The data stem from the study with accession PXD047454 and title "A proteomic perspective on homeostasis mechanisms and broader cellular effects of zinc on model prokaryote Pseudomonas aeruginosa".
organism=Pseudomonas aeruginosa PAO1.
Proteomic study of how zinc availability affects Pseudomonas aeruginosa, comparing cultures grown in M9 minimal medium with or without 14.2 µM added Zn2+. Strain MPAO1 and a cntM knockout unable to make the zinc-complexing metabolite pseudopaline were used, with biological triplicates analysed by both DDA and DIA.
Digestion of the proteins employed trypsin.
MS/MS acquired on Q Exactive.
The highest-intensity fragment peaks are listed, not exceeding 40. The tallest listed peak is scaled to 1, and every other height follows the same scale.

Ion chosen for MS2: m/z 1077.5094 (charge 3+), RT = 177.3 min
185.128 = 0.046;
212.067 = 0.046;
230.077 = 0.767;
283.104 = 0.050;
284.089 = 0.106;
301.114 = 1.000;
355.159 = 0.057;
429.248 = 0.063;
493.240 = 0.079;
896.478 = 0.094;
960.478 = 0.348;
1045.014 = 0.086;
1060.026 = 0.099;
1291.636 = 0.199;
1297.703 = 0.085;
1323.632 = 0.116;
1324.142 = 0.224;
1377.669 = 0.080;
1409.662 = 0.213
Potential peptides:
* NDALGDPFINESHVQAFGWATPEQLAQM[Oxidation]K, 0.60
* anything else, 0.40
Neutral mass: 3229.506 Da
Explained peaks:
185.128 = 0.046 = int(AL);
212.067 = 0.046 = b2-H2O;
230.077 = 0.767 = b2;
283.104 = 0.050 = b3-H2O;
284.089 = 0.106 = b3-NH3;
301.114 = 1.000 = b3;
355.159 = 0.057 = int(PEQ);
429.248 = 0.063 = y4-CH4SO;
493.240 = 0.079 = y4;
896.478 = 0.094 = y8-CH4SO;
960.478 = 0.348 = y8;
1045.014 = 0.086 = ?;
1060.026 = 0.099 = ?;
1291.636 = 0.199 = ?;
1297.703 = 0.085 = ?;
1323.632 = 0.116 = ?;
1324.142 = 0.224 = ?;
1377.669 = 0.080 = ?;
1409.662 = 0.213 = ?